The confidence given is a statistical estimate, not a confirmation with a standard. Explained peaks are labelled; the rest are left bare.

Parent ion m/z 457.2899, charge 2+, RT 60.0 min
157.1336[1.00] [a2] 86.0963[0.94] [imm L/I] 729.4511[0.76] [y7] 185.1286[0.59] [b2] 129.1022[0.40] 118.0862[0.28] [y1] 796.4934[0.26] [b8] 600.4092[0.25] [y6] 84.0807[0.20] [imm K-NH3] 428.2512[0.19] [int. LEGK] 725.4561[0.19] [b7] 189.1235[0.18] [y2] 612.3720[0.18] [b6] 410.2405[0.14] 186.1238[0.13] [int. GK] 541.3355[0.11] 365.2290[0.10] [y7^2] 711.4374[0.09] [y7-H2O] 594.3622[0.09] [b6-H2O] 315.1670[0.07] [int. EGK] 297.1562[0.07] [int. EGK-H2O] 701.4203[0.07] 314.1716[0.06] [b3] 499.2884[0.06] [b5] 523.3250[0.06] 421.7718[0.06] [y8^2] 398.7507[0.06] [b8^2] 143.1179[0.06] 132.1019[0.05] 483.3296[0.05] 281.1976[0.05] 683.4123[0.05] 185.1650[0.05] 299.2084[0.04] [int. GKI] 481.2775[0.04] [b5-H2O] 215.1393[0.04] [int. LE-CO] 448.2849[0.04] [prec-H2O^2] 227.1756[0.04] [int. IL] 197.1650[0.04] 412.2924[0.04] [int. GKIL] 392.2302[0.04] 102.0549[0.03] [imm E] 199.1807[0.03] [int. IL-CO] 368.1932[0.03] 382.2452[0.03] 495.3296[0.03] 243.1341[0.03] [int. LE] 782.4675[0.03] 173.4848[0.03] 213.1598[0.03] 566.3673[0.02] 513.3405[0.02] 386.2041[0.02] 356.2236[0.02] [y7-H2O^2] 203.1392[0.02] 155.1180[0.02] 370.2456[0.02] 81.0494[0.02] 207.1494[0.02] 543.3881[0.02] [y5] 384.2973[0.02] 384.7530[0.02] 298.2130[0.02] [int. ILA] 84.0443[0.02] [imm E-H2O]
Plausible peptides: {"ALEGKILAV": 0.99}
Modifications: none; Chemical formula: C42H76N10O12; Precursor mass error: +0.9 ppm; Intensity explained: 80%; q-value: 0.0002; Observed mass: 912.565 Da; Order not shown by the fragments: none

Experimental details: Source organism: Homo sapiens. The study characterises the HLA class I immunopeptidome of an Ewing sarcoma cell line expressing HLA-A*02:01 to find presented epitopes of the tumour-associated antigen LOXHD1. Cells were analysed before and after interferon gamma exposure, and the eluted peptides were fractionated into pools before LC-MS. Sample details: run type: fraction series; strain: SK-N-MC expressing HLA-A*02:01; material: cells; health: Ewing sarcoma; treatment: interferon gamma; dose: 100 IU/mL; time: 24 h; extract: HLA class I peptides (bb7.2 immunoprecipitation); fraction: 1. There was no protease digestion in this experiment. Recorded with HCD fragmentation (instrument: Orbitrap Fusion).